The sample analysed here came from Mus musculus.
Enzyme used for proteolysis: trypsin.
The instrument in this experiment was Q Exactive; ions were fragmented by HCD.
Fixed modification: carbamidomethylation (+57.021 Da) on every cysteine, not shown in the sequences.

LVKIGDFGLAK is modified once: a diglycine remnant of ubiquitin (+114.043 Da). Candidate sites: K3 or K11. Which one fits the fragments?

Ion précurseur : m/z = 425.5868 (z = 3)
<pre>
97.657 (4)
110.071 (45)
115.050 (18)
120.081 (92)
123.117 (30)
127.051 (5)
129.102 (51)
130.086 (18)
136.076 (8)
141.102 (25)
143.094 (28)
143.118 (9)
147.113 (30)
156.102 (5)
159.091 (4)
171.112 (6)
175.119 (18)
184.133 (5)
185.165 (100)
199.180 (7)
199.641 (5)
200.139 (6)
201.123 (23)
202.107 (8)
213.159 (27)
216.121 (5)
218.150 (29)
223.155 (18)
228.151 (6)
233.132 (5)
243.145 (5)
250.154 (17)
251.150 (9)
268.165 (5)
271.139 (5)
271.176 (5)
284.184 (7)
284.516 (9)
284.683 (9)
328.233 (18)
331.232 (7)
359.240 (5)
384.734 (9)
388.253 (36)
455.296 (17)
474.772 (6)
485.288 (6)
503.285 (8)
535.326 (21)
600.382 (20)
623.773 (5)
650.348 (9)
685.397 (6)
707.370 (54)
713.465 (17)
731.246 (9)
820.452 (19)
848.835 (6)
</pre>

Answer: K3 (LVK[GG]IGDFGLAK). K3 accounts for y1 at 147.113, y4 at 388.253 and y7 at 707.370, which K11 cannot do.

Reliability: 99%
Fragment ions: 120.081 is imm F, 129.102 is y1-H2O, 130.086 is y1-NH3, 143.118 is int IG-CO, 147.113 is y1, 171.112 is int IG, 185.165 is a2, 200.139 is y2-H2O, 201.123 is y2-NH3, 213.159 is b2, 218.150 is y2, 228.151 is b3^2+, 268.165 is y5^2+, 331.232 is y3, 388.253 is y4, 455.296 is b3, 535.326 is y5, 650.348 is y6, 707.370 is y7, 820.452 is y8